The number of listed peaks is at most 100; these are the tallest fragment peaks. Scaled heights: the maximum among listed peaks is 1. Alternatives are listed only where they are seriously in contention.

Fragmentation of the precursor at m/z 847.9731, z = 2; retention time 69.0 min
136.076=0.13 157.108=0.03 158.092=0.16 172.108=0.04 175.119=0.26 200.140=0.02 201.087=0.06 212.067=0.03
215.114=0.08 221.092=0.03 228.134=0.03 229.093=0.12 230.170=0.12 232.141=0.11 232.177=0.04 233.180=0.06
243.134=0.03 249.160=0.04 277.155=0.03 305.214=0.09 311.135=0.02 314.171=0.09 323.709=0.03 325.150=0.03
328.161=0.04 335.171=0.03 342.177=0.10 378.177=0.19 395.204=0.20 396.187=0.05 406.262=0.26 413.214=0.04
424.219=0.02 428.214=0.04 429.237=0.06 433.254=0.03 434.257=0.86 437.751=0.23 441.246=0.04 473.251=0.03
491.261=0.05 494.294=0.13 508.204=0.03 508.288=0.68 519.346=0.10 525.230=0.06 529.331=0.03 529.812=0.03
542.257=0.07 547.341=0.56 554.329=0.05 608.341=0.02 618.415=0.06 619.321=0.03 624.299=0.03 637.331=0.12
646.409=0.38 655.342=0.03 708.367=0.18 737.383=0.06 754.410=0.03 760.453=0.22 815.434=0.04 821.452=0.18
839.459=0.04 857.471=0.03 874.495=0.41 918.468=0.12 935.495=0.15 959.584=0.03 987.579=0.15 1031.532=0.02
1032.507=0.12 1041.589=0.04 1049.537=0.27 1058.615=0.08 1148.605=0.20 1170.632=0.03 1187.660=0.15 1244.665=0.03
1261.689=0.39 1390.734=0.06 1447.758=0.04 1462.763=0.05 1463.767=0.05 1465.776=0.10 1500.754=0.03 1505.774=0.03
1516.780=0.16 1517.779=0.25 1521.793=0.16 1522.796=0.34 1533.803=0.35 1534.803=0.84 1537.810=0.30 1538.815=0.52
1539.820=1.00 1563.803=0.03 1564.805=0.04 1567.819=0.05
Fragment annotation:
175.12,y(1)
232.14,y(2)
395.20,y(3)
508.29,y(4)
637.33,y(5)
708.37,y(6)
821.45,y(7)
935.50,y(8)
1049.54,y(9)
1148.61,y(10)
1261.69,y(11)
434.26,b(1)
547.34,b(2)
646.41,b(3)
760.45,b(4)
874.50,b(5)
987.58,b(6)
1058.62,b(7)
1187.66,b(8)
157.11,y(1)-18
158.09,y(1)-17
215.11,y(2)-17
378.18,y(3)-17
491.26,y(4)-17
619.32,y(5)-18
918.47,y(8)-17
1031.53,y(9)-18
1032.51,y(9)-17
1244.67,y(11)-17
529.33,b(2)-18
857.47,b(5)-17
1041.59,b(7)-17
1170.63,b(8)-17
406.26,a(1)
519.35,a(2)
618.42,a(3)
959.58,a(6)
839.46,prec-17^2
200.14,int NL-28
201.09,int AE
221.09,int YG
228.13,int NL
229.09,int NN
243.13,int EI
249.16,int IY-28
277.16,int IY
314.17,int LAE
328.16,int VNN
342.18,int NNL
413.21,int NNLA
428.21,int NLAE
441.25,int LVNN
136.08,imm(Y)
305.21,cleaved tag
Plausible peptides:
1. (+304.21)-ELVNNLAEIYGR, probability 99%
Modified residues: a TMTpro tag on the N-terminus | Monoisotopic mass: 1693.9324 Da | Bond coverage: 11 of 11 | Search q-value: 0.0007 | Organism: Rattus norvegicus | Precursor neutral mass: 1693.932 Da | Stretches of unproven order: none

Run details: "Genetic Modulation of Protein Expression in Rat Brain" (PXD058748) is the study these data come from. Organism(s): Rattus norvegicus. Sample details: material: whole brain. The peptides come from proteins digested with trypsin. Measured on Orbitrap Fusion (HCD).